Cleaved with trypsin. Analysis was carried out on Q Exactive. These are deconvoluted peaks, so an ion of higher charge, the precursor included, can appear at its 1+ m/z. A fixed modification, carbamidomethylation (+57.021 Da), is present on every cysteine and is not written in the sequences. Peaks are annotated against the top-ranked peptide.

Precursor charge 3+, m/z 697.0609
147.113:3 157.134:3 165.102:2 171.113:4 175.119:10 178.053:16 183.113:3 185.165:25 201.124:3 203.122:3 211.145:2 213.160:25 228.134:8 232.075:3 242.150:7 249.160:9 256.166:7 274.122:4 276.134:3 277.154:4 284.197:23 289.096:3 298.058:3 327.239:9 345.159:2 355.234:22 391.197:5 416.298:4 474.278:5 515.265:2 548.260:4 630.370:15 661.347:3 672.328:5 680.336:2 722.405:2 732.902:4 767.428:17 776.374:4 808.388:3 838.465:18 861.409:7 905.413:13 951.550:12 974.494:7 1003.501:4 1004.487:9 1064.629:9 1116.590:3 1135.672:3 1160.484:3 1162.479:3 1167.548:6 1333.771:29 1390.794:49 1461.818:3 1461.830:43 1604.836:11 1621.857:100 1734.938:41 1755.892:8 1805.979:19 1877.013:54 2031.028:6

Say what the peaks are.
175.119 -> y1, 474.278 -> y5, 630.370 -> y7, 767.428 -> y8, 838.465 -> y9, 951.550 -> y10, 1064.629 -> y11, 1135.672 -> y12, 1333.771 -> y14, 1390.794 -> y15, 1461.830 -> y16, 1621.857 -> y17, 1734.938 -> y18, 1805.979 -> y19, 1877.013 -> y20, 213.160 -> b2, 284.197 -> b3, 355.234 -> b4, 1604.836 -> y17-NH3, 185.165 -> a2, 327.239 -> a4, 171.113 -> int(VA), 232.075 -> int(CA), 242.150 -> int(VAA), 256.166 -> int(AAI), 274.122 -> int(IC), 289.096 -> int(CAG), 345.159 -> int(AIC)

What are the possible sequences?
#1 IVAAICAGPTALLAHGVGGGKR	99%

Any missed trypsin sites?
Missed cleavages: 1; C-terminal to K21.